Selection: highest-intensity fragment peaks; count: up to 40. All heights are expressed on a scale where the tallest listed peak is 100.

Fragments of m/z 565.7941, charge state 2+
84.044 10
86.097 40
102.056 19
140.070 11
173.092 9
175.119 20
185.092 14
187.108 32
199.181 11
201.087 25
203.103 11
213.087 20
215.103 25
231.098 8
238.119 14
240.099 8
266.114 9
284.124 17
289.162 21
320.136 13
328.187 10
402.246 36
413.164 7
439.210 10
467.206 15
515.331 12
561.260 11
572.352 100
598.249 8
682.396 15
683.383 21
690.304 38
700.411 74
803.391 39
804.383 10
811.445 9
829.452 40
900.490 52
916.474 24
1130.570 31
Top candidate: ETAEQGLLNR
Match probability: 0.99
Elemental formula: C46H79N15O18; Monoisotopic mass: 1129.5728 Da; Cleavages seen: 8 of 9; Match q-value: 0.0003; Precursor neutral mass: 1129.574 Da; Order not shown by the fragments: E1-T2
Peak annotations: 84.044 = imm E-H2O, 86.097 = imm L/I, 102.056 = a1, 173.092 = TA internal, 175.119 = y1, 201.087 = AE internal, 203.103 = a2, 213.087 = b2-H2O, 231.098 = b2, 284.124 = b3-H2O, 289.162 = y2, 402.246 = y3, 413.164 = b4-H2O, 515.331 = y4, 572.352 = y5, 598.249 = b6-H2O, 683.383 = y6-NH3, 700.411 = y6, 811.445 = y7-H2O, 829.452 = y7, 900.490 = y8

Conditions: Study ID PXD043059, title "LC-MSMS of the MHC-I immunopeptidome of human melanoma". The sample was obtained from Homo sapiens. Peptides analyzed as is, no protease digest. Data were collected on orbitrap.